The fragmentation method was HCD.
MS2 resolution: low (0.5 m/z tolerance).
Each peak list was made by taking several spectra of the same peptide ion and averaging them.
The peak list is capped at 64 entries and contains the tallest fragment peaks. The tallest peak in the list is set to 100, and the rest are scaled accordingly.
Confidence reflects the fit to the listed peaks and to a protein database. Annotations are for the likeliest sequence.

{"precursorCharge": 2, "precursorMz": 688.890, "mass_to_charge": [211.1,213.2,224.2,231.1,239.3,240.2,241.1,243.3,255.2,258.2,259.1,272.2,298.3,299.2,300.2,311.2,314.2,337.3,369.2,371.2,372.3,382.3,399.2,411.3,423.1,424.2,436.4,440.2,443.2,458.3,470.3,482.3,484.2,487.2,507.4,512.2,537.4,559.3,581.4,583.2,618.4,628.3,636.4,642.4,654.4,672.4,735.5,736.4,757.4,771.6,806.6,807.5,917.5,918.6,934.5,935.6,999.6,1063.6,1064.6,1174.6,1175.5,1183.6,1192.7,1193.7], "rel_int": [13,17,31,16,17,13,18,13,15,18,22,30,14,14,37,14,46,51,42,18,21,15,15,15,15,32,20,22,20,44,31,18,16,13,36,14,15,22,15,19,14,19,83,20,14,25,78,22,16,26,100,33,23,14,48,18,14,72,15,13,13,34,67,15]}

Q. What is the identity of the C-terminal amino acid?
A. K (lysine).

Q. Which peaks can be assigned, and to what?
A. {"y3+": 337.3, "y4+": 436.4, "y5+": 507.4, "y6+": 636.4, "y7+": 735.5, "y8+": 806.6, "y9+": 934.5, "y10+": 1063.6, "y11+": 1192.7, "b3+": 314.2, "b4+": 443.2, "b6+": 642.4, "y6-H2O+": 618.4, "y9-NH3+": 917.5, "y7+ M+1": 736.4, "y8+ M+1": 807.5, "y9-NH3+ M+1": 918.6, "y9+ M+1": 935.6, "y10+ M+1": 1064.6, "y11+ M+1": 1193.7}

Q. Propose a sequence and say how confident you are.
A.
1. ALEEQAVEAVL[Label:13C(6)]AK (prob. 99%)